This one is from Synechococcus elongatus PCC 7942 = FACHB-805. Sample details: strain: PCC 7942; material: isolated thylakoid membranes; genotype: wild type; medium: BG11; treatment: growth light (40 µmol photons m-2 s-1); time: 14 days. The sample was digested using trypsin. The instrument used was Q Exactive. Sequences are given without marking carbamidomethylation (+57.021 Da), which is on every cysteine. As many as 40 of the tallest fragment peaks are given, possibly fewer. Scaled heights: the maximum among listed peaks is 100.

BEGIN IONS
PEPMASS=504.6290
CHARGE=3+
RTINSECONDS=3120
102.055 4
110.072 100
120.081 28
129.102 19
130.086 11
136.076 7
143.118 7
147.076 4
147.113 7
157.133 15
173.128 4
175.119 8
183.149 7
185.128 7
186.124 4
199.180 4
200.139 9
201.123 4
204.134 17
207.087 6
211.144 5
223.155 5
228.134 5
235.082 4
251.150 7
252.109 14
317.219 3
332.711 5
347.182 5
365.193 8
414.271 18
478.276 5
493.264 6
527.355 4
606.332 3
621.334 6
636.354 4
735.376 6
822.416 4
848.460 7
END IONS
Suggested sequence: HNLIAGELHLPLGK
Posterior probability: 0.99
Modifications: none
Backbone bonds with an ion: 11 of 13
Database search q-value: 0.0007
Organism: Synechococcus elongatus
Neutral mass: 1510.865 Da
Order not fixed by the main ion series: H1-N2, A5-G6
Annotation: 102.055 Imm-E; 110.072 Imm-H; 129.102 y1-H2O+; 130.086 y1-NH3+; 147.113 y1+; 157.133 internal IA-CO; 183.149 internal LP-CO; 185.128 internal IA; 186.124 y2-H2O+; 200.139 internal NL-CO; 204.134 y2+; 211.144 internal LP; 223.155 internal LH-CO; 228.134 internal NL; 235.082 b2-NH3+; 251.150 internal LH; 252.109 b2+; 317.219 y3+; 332.711 y6++; 347.182 b3-H2O+; 365.193 b3+; 414.271 y4+; 478.276 b4+; 493.264 b9++; 527.355 y5+; 606.332 b6+; 735.376 b7+; 848.460 b8+